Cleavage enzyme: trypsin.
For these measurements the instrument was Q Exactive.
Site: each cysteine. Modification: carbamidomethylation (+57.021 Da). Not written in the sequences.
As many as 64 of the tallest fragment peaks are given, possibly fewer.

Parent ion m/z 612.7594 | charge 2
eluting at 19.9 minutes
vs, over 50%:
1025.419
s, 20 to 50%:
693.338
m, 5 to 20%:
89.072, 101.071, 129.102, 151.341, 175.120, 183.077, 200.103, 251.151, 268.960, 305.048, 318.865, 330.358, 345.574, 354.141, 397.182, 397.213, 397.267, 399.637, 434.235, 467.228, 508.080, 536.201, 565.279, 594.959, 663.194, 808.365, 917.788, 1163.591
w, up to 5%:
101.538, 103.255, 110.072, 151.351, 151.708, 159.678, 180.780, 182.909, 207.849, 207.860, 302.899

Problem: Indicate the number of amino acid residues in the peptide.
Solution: It has 12 residues.

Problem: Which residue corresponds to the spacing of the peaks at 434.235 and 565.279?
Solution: The gap is 131.044, which matches methionine (M), residue mass 131.040.

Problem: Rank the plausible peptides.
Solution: AQGCDGAMSATR
Est. probability: 99%

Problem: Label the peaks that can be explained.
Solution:
101.07	imm(Q)
175.12	y1
183.08	b2-17
200.10	b2
434.24	y4
565.28	y5
693.34	y7
808.37	y8
1025.42	y10

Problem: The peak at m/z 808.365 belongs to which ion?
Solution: m/z 808.365, ion y8, the last 8 residues (DGAMSATR), charge 1+.

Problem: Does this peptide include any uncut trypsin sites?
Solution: No missed cleavages.

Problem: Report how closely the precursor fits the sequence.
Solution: From the calculated m/z, 612.7584, an error of +1.6 ppm follows.

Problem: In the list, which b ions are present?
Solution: b2.